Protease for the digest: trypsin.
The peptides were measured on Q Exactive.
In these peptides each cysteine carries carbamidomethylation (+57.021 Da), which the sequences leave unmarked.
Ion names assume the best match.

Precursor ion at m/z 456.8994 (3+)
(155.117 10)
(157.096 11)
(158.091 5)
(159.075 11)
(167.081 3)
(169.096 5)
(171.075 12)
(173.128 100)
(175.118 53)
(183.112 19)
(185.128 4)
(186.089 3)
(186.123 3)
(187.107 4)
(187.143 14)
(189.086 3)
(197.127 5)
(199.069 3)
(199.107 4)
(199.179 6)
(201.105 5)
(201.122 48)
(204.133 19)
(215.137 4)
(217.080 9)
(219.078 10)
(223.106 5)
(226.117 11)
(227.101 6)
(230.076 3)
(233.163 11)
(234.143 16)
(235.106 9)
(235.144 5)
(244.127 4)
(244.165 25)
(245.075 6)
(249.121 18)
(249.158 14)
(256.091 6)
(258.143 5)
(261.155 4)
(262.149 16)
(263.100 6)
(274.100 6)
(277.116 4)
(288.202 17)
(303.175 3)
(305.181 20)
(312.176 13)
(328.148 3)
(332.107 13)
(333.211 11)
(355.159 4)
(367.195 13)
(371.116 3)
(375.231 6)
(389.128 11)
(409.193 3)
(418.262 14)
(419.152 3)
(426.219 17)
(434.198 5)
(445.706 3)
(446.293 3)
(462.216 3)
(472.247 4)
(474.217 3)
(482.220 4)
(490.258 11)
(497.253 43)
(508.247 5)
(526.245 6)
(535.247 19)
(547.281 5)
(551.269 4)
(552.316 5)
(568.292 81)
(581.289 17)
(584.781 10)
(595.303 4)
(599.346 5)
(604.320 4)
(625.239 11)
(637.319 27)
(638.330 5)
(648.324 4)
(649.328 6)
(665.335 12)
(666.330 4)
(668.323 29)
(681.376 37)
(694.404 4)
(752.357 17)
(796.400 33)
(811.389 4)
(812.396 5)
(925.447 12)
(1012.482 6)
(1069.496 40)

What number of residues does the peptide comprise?
It has 13 residues.

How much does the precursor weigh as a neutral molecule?
1367.676 Da, found by subtracting 1.00728 from the m/z and multiplying the difference by 3.

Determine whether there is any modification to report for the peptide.
No, there is none to report.

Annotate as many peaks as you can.
157.096 int(VG); 158.091 y1-NH3; 173.128 a2; 175.118 y1; 183.112 b2-H2O; 185.128 int(LA); 189.086 int(SE-CO); 199.069 int(SE-H2O); 201.122 b2; 217.080 int(SE); 226.117 int(VGS-H2O); 244.127 int(VGS); 245.075 int(ED); 256.091 int(GSE-H2O); 258.143 int(TVG); 274.100 int(GSE); 312.176 y2; 332.107 int(SED); 389.128 int(GSED); 409.193 y3-NH3; 426.219 y3; 497.253 y4; 526.245 y10-H2O++; 535.247 y10++; 551.269 y5-NH3; 568.292 y5; 584.781 y11++; 681.376 y6; 796.400 y7; 925.447 y8; 1012.482 y9; 1069.496 y10

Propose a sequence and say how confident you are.
VTVGSEDLAANHR
Confidence: confident

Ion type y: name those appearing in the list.
y1, y2, y3, y4, y5, y6, y7, y8, y9, y10 and y11.

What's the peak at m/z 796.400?
The ion y7 accounts for m/z 796.400: the last 7 residues (DLAANHR), charge 1+.